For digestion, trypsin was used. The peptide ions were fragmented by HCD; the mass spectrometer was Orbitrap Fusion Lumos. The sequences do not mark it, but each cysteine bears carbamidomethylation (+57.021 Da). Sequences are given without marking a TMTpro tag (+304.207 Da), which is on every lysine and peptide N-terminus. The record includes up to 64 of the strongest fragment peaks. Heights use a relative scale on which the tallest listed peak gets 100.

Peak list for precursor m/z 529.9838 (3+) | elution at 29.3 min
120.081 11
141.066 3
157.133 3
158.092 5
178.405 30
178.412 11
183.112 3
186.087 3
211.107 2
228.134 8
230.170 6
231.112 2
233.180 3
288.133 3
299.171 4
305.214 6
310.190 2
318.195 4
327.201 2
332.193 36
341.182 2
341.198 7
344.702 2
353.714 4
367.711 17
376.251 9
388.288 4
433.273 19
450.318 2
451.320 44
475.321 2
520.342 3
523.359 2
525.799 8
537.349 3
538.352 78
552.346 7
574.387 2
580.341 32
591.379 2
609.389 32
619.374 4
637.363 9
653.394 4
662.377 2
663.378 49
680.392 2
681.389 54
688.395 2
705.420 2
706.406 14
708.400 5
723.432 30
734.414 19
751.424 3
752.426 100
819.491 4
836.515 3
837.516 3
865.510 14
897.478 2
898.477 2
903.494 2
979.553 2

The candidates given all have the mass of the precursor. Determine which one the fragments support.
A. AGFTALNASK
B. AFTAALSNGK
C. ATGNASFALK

A, which is AGFTALNASK. The b and y ions that match come to 12 for A, 2 for B and 2 for C.

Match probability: 0.99
Annotated peaks:
120.08  imm(F)
158.09  int NA-CO
186.09  int NA
228.13  int LN
299.17  int ALN
305.21  tag ion
376.25  b1+
433.27  b2+
451.32  y1+
520.34  y2-H2O+
538.35  y2+
552.35  a3+
580.34  b3+
591.38  y3-H2O+
609.39  y3+
653.39  a4+
663.38  b4-H2O+
681.39  b4+
705.42  y4-H2O+
706.41  y4-NH3+
723.43  y4+
734.41  b5-H2O+
752.43  b5+
819.49  y5-NH3+
836.52  y5+
837.52  a6+
865.51  b6+
979.55  b7+